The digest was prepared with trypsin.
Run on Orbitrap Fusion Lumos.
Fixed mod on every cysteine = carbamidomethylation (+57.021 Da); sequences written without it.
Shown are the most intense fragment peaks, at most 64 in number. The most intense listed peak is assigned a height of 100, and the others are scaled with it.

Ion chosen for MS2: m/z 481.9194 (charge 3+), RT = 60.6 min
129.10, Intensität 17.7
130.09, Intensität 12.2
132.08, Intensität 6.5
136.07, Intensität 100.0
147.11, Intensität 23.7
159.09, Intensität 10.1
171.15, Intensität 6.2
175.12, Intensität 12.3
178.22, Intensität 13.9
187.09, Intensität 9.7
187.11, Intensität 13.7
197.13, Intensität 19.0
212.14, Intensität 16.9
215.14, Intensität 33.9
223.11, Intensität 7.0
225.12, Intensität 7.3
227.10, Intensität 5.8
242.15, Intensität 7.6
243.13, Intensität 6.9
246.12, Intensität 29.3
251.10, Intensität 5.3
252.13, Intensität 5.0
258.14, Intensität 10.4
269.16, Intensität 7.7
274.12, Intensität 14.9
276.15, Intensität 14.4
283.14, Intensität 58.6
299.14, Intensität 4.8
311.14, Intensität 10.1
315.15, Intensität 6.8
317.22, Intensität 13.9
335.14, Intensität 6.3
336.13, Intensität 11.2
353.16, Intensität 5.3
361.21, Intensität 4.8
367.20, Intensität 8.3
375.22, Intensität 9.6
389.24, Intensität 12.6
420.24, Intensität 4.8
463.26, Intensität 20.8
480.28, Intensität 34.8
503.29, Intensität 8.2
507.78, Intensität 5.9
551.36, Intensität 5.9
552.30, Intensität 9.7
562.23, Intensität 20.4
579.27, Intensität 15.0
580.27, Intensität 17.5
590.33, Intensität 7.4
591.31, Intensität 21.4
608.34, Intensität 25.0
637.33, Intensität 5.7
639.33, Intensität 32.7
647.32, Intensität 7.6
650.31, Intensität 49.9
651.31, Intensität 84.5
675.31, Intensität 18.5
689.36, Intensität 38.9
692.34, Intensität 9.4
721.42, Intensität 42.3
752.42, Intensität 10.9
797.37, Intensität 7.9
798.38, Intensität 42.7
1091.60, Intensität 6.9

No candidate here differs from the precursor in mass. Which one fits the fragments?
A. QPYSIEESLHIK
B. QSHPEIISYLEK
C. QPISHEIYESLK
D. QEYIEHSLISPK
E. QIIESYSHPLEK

B, peptide QSHPEIISYLEK. Match counts for b and y ions: 1 for A, 9 for B, 4 for C, 1 for D and 4 for E.

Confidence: 99%
Peaks accounted for:
147.11: y1 +K
276.15: y2 +E
389.24: y3 +L
552.30: y4 +Y
639.33: y5 +S
752.42: y6 +I
1091.60: y9 +PEI
353.16: b3 +QSH
692.34: b6 +PEI
129.10: y1-H2O
130.09: y1-NH3
258.14: y2-H2O
335.14: b3-H2O
336.13: b3-NH3
562.23: b5-NH3
675.31: b6-NH3
136.07: Y immonium